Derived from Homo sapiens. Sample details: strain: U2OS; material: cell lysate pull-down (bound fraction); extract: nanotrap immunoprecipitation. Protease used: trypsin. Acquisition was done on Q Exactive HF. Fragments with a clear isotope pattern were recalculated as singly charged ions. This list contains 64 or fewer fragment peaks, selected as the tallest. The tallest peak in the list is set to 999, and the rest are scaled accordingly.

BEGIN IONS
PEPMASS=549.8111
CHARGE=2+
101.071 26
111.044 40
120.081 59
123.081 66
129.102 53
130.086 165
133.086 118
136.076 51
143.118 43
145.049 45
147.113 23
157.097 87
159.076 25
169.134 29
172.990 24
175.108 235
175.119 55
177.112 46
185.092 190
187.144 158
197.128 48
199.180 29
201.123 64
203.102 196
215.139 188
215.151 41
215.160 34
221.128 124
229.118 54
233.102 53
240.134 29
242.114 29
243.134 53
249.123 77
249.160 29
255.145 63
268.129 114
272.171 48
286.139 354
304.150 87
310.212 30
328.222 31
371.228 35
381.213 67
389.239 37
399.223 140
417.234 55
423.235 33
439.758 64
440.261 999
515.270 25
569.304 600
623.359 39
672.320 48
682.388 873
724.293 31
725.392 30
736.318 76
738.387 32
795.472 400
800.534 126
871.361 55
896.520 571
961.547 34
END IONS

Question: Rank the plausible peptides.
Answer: {"TTTLIEPAPR": 0.99}

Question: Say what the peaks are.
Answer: y4 at 440.261, y6 at 682.388, y5 at 569.304, y8 at 896.520, y7 at 795.472, b3-18 at 286.139, a2 at 175.108, b2 at 203.102, b2-18 at 185.092, int(TL) at 215.139, int(TL-28) at 187.144, b4-18 at 399.223, b3 at 304.150, y8-18^2 at 439.758, y2-17 at 255.145, y1 at 175.119, b4 at 417.234, int(IE) at 243.134, y2 at 272.171, int(TL-18) at 197.128, a4 at 389.239, y4-17 at 423.235, int(TLI) at 328.222, int(TLI-18) at 310.212

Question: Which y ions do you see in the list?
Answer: y1, y2, y4, y5, y6, y7 and y8.

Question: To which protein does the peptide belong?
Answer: Crk-like protein (CRKL, P46109), residues 95 to 104.